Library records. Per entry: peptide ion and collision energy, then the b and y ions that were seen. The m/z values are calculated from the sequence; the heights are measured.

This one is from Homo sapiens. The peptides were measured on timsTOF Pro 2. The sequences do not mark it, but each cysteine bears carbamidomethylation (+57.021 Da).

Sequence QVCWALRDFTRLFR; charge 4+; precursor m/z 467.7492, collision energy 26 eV
(647.87 | 100) [y10++]
(555.81 | 37) [y8++]
(477.76 | 80) [y7++]
(435.27 | 53) [y3+]
(420.25 | 71) [y6++]
(322.19 | 78) [y2+]

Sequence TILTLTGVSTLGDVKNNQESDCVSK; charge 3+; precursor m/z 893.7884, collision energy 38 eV
(1407.65 | 35) [y12+]
(1308.58 | 27) [y11+]
(1272.70 | 21) [b13+]
(1233.11 | 51) [y23++]
(1180.49 | 21) [y10+]
(1176.57 | 59) [y22++]
(1126.05 | 63) [y21++]
(1069.51 | 65) [y20++]
(1018.98 | 57) [y19++]
(993.03 | 100) [b19++]
(990.47 | 45) [y18++]
(940.94 | 73) [y17++]
(897.42 | 50) [y16++]
(886.52 | 31) [b9+]
(846.90 | 82) [y15++]
(824.35 | 66) [y7+]
(799.49 | 37) [b8+]
(790.35 | 51) [y14++]
(700.42 | 54) [b7+]
(695.30 | 46) [y6+]
(654.80 | 59) [y11++]
(643.40 | 64) [b6+]
(542.35 | 63) [b5+]
(429.27 | 58) [b4+]
(333.21 | 55) [y3+]
(328.22 | 88) [b3+]

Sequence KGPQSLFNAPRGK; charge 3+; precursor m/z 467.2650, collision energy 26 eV
(1117.61 | 16) [y10+]
(989.55 | 20) [y9+]
(902.52 | 20) [y8+]
(872.46 | 35) [b8+]
(789.44 | 44) [y7+]
(758.42 | 24) [b7+]
(642.37 | 100) [y6+]
(636.35 | 48) [y12++]
(627.34 | 41) [b12++]
(611.35 | 71) [b6+]
(607.84 | 49) [y11++]
(528.33 | 71) [y5+]
(520.78 | 35) [b10++]
(498.27 | 38) [b5+]
(495.28 | 43) [y9++]
(457.29 | 63) [y4+]
(436.73 | 34) [b8++]
(411.24 | 32) [b4+]
(264.67 | 74) [y5++]

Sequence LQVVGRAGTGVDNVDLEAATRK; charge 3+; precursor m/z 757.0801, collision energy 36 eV
(1481.77 | 12) [b15+]
(1366.74 | 4) [b14+]
(1267.68 | 5) [b13+]
(1231.63 | 40) [y11+]
(1153.63 | 67) [b12+]
(1078.57 | 10) [y21++]
(1038.61 | 12) [b11+]
(1014.55 | 25) [y20++]
(1002.56 | 49) [y9+]
(965.01 | 15) [y19++]
(939.54 | 31) [b10+]
(915.48 | 76) [y18++]
(903.49 | 96) [y8+]
(882.52 | 45) [b9+]
(808.92 | 44) [y16++]
(797.93 | 52) [b16++]
(788.46 | 48) [y7+]
(781.47 | 50) [b8+]
(744.89 | 40) [y14++]
(741.39 | 33) [b15++]
(724.45 | 38) [b7+]
(694.36 | 34) [y13++]
(683.88 | 27) [b14++]
(675.38 | 71) [y6+]
(665.85 | 22) [y12++]
(653.41 | 40) [b6+]
(634.34 | 71) [b13++]
(616.32 | 100) [y11++]
(577.32 | 85) [b12++]
(558.80 | 65) [y10++]
(546.34 | 35) [y5+]
(501.78 | 40) [y9++]
(475.30 | 44) [y4+]
(452.25 | 42) [y8++]
(440.29 | 24) [b4+]
(341.22 | 45) [b3+]
(242.15 | 27) [b2+]

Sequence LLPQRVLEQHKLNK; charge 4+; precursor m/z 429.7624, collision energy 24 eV
(745.43 | 91) [y12++]
(696.91 | 71) [y11++]
(639.39 | 100) [y5+]
(475.30 | 8) [b8++]
(374.24 | 82) [y3+]
(261.16 | 68) [y2+]

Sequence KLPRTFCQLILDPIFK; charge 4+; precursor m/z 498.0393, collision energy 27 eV
(1257.71 | 9) [b10+]
(1144.63 | 7) [b9+]
(1031.55 | 34) [b8+]
(958.60 | 15) [y8+]
(903.49 | 12) [b7+]
(848.48 | 34) [b14++]
(845.51 | 50) [y7+]
(743.46 | 26) [b6+]
(732.43 | 77) [y6+]
(629.36 | 10) [b10++]
(619.34 | 77) [y5+]
(572.82 | 72) [b9++]
(516.28 | 76) [b8++]
(504.32 | 100) [y4+]
(452.25 | 41) [b7++]
(407.27 | 24) [y3+]
(372.23 | 32) [b6++]
(310.18 | 36) [y5++]
(298.70 | 36) [b5++]
(294.18 | 53) [y2+]
(252.66 | 24) [y4++]
(242.19 | 34) [b2+]

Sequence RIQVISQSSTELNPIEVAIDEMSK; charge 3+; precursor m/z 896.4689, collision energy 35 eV
(1458.75 | 11) [y13+]
(1456.78 | 26) [b13+]
(1345.67 | 35) [y12+]
(1342.73 | 25) [b12+]
(1231.62 | 100) [y11+]
(1229.65 | 47) [b11+]
(1227.63 | 71) [b22++]
(1134.57 | 31) [y10+]
(1100.61 | 25) [b10+]
(1097.59 | 46) [b20++]
(1040.08 | 27) [b19++]
(1039.50 | 26) [y19++]
(1021.49 | 10) [y9+]
(999.56 | 35) [b9+]
(983.53 | 48) [b18++]
(948.02 | 40) [b17++]
(912.53 | 37) [b8+]
(898.48 | 62) [b16++]
(892.44 | 31) [y8+]
(888.44 | 38) [y16++]
(833.96 | 46) [b15++]
(825.49 | 8) [b7+]
(794.40 | 55) [y14++]
(793.38 | 13) [y7+]
(777.42 | 39) [b14++]
(729.88 | 32) [y13++]
(728.89 | 54) [b13++]
(722.34 | 24) [y6+]
(697.44 | 55) [b6+]
(673.34 | 50) [y12++]
(671.87 | 50) [b12++]
(616.32 | 55) [y11++]
(615.33 | 48) [b11++]
(610.40 | 4) [b5+]
(609.25 | 48) [y5+]
(550.81 | 61) [b10++]
(494.23 | 40) [y4+]
(456.77 | 61) [b8++]